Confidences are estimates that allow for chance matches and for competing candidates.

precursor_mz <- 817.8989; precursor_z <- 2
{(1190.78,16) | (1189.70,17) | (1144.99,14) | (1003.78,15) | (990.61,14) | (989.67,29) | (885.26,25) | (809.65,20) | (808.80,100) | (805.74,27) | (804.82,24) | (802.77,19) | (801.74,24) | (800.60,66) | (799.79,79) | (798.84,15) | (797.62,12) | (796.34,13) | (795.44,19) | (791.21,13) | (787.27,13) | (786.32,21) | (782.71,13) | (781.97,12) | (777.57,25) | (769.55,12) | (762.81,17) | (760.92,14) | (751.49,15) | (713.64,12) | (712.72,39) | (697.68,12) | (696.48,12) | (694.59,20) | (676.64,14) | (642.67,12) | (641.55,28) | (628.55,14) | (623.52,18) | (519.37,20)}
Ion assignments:
519.37	y4
989.67	y8
1189.70	y10
628.55	b7-H2O
808.80	precursor-H2O++
990.61	y8 isotope
1190.78	y10 isotope
Potential peptides:
#1 SSDVGTVEDIINTER (prob. 90%)
Mods: none
Share of listed intensity explained: 23%
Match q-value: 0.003
Precursor neutral mass: 1633.783 Da
Residues whose order the peaks leave open: S1-G5, T6-V7, E8-I11, N12-R15

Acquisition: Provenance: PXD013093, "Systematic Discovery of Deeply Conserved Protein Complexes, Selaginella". The sample was obtained from Selaginella moellendorffii. The sample: run type: fraction series; material: green tissue; extract: native protein extract, size exclusion chromatography; fraction: SEC fraction 06. Digestion protease: trypsin. Spectra from Orbitrap Fusion Lumos. Low-resolution MS/MS; allow 0.5 m/z on fragment masses.